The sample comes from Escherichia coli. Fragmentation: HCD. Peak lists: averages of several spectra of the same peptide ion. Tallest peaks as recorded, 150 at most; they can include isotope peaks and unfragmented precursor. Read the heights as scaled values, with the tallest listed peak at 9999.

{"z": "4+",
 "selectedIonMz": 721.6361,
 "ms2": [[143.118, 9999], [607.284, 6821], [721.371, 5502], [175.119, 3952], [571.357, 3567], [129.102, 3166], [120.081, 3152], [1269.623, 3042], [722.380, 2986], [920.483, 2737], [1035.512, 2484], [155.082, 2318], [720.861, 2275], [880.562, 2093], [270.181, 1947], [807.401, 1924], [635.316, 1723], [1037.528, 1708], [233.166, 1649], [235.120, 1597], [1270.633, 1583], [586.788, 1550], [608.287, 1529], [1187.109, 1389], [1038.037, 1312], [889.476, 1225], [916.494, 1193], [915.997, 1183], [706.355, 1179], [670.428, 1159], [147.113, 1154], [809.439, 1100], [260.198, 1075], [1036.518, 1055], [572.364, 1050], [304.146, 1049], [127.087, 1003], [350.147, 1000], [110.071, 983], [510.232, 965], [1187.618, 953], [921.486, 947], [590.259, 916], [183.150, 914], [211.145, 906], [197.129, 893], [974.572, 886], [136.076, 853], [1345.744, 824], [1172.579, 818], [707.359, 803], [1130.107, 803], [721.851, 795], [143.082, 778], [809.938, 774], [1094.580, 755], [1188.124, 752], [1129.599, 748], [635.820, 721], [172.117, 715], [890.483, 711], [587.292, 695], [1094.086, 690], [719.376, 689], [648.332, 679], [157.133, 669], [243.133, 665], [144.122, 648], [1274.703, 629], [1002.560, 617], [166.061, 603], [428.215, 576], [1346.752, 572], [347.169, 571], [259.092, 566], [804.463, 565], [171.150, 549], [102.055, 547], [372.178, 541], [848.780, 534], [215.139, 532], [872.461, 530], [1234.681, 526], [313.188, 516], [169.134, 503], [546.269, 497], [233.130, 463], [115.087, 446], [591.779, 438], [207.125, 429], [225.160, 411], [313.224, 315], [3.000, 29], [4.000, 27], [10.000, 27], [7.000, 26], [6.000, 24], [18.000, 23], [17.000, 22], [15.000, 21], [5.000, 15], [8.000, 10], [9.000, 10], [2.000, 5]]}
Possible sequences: {"AVVAAVDALGLLEEIKPHDLTVPYGDR plus a sodium ion in place of a proton (+21.982 Da), site not determined": "99%"}
Protein match: Valine--tRNA ligase (valS, P07118)
Protein positions: 343-369
Organism: Escherichia coli
Interpreted peaks:
143.118 a2
607.284 y5
175.119 y1
1269.623 y11
920.483 y8
1035.512 y9
270.181 b3
807.401 y7
635.316 y11^2+
1037.528 y18^2+
235.120 int PH
1270.633 y11 iso1
586.788 y10^2+
608.287 y5 iso1
1187.109 y21^2+
1038.037 y18^2+ iso1
706.355 y6
1036.518 y9 iso1
304.146 y5^2+
350.147 int PHD
110.071 immonium H
510.232 y4
1187.618 y21^2+ iso1
921.486 y8 iso1
590.259 y5-17
197.129 int VP
136.076 immonium Y
1172.579 y10
707.359 y6 iso1
1130.107 y20^2+ iso1
143.082 int AA
1094.580 y19^2+ iso1
1188.124 y21^2+ iso2
1129.599 y20^2+
635.820 y11^2+ iso1
587.292 y10^2+ iso1
1094.086 y19^2+
243.133 int LE
144.122 a2 iso1
347.169 y3
102.055 immonium E
215.139 int LT
169.134 int VP-28
115.087 int AA-28
207.125 int PH-28